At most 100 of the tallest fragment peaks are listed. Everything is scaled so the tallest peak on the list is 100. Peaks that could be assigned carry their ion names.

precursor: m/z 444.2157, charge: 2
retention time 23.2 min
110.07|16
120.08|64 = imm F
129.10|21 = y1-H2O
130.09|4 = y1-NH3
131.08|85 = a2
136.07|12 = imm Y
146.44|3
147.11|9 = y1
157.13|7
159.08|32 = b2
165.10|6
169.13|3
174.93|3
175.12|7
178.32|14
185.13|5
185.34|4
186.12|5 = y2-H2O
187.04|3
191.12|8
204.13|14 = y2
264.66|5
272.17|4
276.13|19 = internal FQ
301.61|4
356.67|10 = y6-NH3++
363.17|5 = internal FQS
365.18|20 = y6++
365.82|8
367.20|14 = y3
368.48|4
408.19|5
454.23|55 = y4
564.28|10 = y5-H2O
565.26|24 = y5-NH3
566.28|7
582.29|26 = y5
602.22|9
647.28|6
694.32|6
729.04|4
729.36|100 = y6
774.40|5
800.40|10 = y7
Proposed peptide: SAFQSYGK (very high)
Modifications: none
Calculated monoisotopic mass: 886.4185 Da
Precursor error: -1.8 ppm
Intensity explained: 79%
Precursor neutral mass: 886.417 Da
Residues whose order the peaks leave open: none

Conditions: The study covers Yarrowia lipolytica and Rhodotorula toruloides. Sample details: strain: IFO0880; material: cells; method: label-free data-dependent acquisition, Orbitrap Fusion Lumos. Peptides were produced with trypsin as the protease. The fragmentation method was HCD.